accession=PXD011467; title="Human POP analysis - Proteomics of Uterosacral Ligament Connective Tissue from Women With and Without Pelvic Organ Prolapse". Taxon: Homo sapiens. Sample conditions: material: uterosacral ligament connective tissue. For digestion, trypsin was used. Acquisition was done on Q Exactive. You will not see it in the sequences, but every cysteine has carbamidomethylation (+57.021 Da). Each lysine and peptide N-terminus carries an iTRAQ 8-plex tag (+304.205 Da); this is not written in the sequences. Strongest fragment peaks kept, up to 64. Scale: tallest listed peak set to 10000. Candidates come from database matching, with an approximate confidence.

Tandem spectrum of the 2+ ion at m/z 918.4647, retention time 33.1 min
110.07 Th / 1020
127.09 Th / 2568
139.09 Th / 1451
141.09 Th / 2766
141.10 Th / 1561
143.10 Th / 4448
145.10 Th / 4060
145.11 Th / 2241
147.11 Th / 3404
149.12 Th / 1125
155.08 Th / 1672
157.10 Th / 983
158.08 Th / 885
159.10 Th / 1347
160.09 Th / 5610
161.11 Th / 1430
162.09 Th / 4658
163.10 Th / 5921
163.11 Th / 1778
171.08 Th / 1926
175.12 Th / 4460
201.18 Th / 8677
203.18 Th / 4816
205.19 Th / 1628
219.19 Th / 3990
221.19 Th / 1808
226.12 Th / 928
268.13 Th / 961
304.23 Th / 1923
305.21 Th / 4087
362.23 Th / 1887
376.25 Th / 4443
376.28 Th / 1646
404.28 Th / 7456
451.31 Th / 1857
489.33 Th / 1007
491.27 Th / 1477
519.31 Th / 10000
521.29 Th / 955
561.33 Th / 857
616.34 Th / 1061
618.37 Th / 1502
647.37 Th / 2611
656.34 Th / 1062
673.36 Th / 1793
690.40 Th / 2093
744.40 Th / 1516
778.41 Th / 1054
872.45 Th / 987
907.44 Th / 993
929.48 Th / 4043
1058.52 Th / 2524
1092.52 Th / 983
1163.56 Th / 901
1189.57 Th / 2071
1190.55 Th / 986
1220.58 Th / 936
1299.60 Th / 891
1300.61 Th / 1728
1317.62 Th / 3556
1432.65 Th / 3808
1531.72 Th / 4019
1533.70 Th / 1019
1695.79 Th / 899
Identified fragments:
* 175.12 = y1 +R
* 616.34 = y6
* 673.36 = y7 +G
* 744.40 = y8 +A
* 872.45 = y10 +GA
* 929.48 = y11 +G
* 1058.52 = y12 +E
* 1189.57 = y13 +M
* 1432.65 = y15 +DQ
* 404.28 = b1 +V
* 519.31 = b2 +D
* 647.37 = b3 +Q
* 778.41 = b4 +M
* 907.44 = b5 +E
* 1092.52 = b8 +GGA
* 1163.56 = b9 +A
* 1220.58 = b10 +G
* 1317.62 = b11 +P
* 656.34 = y7-NH3
* 1299.60 = y14-H2O
* 1300.61 = b11-NH3
* 376.28 = a1
* 226.12 = int. AGP
First choice: VDQMEGGAAGPSASVR (confidence 99%)
Modifications: only the fixed ones | Molecular formula: C68[13C]7H126N23[15N]O27S | Precursor error: -0.1 ppm | Explained intensity: 36% | Bonds covered: 11 of 15 | Source protein: SUN domain-containing protein 1 (SUN1, O94901) | Residues: 397-412 | Species: Homo sapiens | Neutral mass: 1834.915 Da | Order taken from the database: G7-A8, S12-V15